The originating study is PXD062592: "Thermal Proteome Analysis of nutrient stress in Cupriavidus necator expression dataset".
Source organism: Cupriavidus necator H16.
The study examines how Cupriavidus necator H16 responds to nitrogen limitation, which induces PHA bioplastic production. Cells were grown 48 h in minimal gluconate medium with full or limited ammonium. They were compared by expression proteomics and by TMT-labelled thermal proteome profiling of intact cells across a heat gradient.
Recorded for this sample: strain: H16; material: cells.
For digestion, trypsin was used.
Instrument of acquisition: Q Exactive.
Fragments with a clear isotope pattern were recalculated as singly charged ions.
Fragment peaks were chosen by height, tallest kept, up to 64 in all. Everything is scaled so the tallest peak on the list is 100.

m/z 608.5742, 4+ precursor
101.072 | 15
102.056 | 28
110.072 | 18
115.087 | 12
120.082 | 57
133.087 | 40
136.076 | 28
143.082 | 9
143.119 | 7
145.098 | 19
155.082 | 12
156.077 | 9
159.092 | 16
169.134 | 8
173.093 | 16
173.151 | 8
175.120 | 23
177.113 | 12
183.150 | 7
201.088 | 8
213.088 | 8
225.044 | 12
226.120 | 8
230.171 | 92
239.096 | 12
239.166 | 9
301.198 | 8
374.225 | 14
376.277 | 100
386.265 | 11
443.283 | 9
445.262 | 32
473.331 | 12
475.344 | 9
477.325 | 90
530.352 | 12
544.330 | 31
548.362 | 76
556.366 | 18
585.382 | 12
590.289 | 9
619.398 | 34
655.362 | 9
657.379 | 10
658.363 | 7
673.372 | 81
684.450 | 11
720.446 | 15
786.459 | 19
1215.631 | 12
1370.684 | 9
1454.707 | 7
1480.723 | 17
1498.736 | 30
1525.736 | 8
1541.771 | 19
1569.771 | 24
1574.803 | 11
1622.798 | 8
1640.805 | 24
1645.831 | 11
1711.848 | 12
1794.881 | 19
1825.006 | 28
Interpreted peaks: {"376.277": "y1+ +K(+229.16)", "477.325": "y2+ +T", "239.166": "y2++", "548.362": "y3+ +A", "619.398": "y4+ +A", "720.446": "y5+ +T", "657.379": "b4+", "1569.771": "b12+", "1640.805": "b13+ +A", "1711.848": "b14+ +A", "530.352": "y3-H2O+", "301.198": "y4-H2O++", "1480.723": "b11-H2O+", "1622.798": "b13-H2O+", "1794.881": "b15-H2O+", "1541.771": "a12+", "115.087": "internal AA-CO", "143.082": "internal AA", "145.098": "internal AT-CO", "155.082": "internal AT-H2O", "173.093": "internal AT", "101.072": "imm Q", "102.056": "imm E", "120.082": "imm F", "230.171": "cleaved tag"}
Best candidate: (+229.16)-QAVEIAETNFQAAATAATK(+229.16) plus a potassium ion in place of a proton (+37.956 Da), site not determined, probable
Source protein: Phasin (phaP1, Q0KBV4)
Protein positions: 154-172
Measured neutral mass: 2430.268 Da